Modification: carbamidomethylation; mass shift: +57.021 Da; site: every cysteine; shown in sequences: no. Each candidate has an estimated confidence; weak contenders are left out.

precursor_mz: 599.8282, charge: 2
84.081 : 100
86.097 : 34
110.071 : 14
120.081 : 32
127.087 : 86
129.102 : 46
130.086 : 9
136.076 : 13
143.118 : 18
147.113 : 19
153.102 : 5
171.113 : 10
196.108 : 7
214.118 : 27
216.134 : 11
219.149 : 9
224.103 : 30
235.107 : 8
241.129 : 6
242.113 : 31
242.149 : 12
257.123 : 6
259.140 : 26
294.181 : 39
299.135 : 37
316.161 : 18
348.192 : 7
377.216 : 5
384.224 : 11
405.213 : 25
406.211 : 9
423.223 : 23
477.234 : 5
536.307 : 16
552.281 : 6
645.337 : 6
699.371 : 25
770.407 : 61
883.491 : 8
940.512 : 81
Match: [Carbamyl]-SKGIAYIEFK (prob. 0.99)
Monoisotopic mass: 1197.6394 Da; Precursor mass error: +2.1 ppm; Intensity explained: 76%; Cleavages seen: 8 of 9; Organism: Homo sapiens; Neutral mass: 1197.642 Da
Fragment assignments: 84.081 [immonium K-NH3], 86.097 [immonium L/I], 120.081 [immonium F], 129.102 [y1-H2O], 130.086 [y1-NH3], 136.076 [immonium Y], 143.118 [internal GI-CO], 147.113 [y1], 171.113 [internal GI], 235.107 [internal AY], 241.129 [b2-H2O], 242.113 [b2-NH3], 242.149 [internal GIA], 259.140 [b2], 294.181 [y2], 299.135 [b3-NH3], 316.161 [b3], 348.192 [internal IAY], 405.213 [y3-H2O], 423.223 [y3], 477.234 [internal AYIE], 536.307 [y4], 645.337 [b6-H2O], 699.371 [y5], 770.407 [y6], 883.491 [y7], 940.512 [y8]

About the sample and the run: Sample species: Homo sapiens. Experimental condition: strain: LoVo. The digesting enzyme was trypsin. Acquired with HCD fragmentation.